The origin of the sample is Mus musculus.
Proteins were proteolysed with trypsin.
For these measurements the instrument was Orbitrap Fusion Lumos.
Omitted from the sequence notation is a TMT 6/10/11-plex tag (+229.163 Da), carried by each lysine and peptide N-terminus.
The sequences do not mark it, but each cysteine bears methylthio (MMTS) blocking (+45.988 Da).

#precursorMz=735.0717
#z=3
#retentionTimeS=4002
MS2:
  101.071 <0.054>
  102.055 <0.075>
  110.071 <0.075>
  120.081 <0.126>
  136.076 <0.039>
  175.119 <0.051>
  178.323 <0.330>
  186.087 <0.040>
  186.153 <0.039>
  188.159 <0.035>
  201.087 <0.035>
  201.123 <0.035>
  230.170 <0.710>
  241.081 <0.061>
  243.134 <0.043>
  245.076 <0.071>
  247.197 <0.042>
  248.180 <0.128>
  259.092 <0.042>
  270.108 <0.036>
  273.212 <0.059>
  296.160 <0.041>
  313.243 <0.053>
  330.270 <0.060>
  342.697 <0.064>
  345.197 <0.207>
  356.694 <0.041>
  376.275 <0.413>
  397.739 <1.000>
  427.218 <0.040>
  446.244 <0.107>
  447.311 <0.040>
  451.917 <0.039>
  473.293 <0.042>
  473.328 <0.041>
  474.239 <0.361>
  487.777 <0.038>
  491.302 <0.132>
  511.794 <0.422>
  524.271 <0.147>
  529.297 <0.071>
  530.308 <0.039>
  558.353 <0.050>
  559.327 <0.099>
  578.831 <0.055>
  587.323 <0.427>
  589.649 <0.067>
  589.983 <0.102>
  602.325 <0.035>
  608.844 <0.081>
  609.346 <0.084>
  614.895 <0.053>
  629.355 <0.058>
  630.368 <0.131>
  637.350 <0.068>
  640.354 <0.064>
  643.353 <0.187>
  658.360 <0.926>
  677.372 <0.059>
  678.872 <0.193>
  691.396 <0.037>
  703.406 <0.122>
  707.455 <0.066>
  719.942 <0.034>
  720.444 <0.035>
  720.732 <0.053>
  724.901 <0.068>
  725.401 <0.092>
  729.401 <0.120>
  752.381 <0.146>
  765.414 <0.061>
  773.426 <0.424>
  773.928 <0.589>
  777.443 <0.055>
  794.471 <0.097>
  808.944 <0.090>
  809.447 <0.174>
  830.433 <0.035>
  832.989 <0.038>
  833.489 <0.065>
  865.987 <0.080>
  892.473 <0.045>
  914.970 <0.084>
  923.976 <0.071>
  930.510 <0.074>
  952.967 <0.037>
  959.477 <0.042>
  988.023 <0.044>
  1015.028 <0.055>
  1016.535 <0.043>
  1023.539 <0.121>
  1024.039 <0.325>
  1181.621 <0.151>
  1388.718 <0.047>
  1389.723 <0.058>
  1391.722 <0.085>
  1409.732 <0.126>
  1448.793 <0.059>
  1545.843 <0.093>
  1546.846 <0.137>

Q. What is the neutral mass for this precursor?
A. Take the m/z, subtract 1.00728, multiply what remains by 3, and you get 2202.193 Da.

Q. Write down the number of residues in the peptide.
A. Length: 15 residues.

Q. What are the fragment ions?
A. 397.74 is y4++ | 658.36 is b4 | 230.17 is intact tag | 773.93 is y11++ 13C | 587.32 is b3 | 773.43 is y11++ | 511.79 is y6++ | 376.28 is y1 | 474.24 is b2 | 345.20 is b1 | 809.45 is y12++ 13C | 1181.62 is b9 | 524.27 is int PPTLD | 1546.85 is y11 13C | 491.30 is y2 | 630.37 is a4 | 1409.73 is b11 | 120.08 is immonium F | 729.40 is parent-NH3+++ | 446.24 is a2 | 559.33 is a3 | 794.47 is y4 | 1545.84 is y11 | 725.40 is y10++ 13C | 808.94 is y12++ | 1391.72 is b11-H2O | 102.06 is immonium E | 724.90 is y10++ | 637.35 is int PPTLDL | 640.35 is b4-H2O | 1448.79 is y10 | 777.44 is y4-NH3 | 892.47 is y5-NH3 | 243.13 is int EL | 473.29 is y2-H2O | 296.16 is int PPT | 427.22 is int PTLD

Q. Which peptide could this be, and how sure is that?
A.
1. DELAPPTLDLDFRDK, almost certain

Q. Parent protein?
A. Titin (Ttn, A2ASS6), residues 18602 to 18616.

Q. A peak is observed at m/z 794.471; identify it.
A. m/z 794.471 represents y4, namely the last 4 residues (FRDK), charge 1+.